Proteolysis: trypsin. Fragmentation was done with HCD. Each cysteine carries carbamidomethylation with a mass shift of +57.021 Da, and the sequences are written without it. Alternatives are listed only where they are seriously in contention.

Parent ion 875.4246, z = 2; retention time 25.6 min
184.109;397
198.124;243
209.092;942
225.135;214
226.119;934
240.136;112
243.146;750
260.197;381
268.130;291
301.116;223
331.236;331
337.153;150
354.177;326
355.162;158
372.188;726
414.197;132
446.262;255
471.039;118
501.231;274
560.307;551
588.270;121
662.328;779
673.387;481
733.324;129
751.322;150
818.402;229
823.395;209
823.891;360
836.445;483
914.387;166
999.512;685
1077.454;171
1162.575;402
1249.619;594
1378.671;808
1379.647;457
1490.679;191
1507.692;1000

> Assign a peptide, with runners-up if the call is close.
NKEESYYYINDAIK
Reliability: 99%
Lower-ranked matches: nothing close

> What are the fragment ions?
b2-H2O+ = 225.135; b2-NH3+ = 226.119; b2+ = 243.146; y2+ = 260.197; int. NDA = 301.116; y3+ = 331.236; b3-H2O+ = 354.177; b3-NH3+ = 355.162; b3+ = 372.188; int. INDA = 414.197; y4+ = 446.262; b4+ = 501.231; y5+ = 560.307; b5+ = 588.270; y6+ = 673.387; b6-H2O+ = 733.324; b6+ = 751.322; y13++ = 818.402; y7+ = 836.445; b7+ = 914.387; y8+ = 999.512; b8+ = 1077.454; y9+ = 1162.575; y10+ = 1249.619; y11+ = 1378.671; y12-NH3+ = 1490.679; y12+ = 1507.692

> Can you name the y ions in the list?
y2, y3, y4, y5, y6, y7, y8, y9, y10, y11, y12 and y13.

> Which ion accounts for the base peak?
m/z 1507.692 is labelled y12+, which refers to the last 12 residues (EESYYYINDAIK), charge 1+.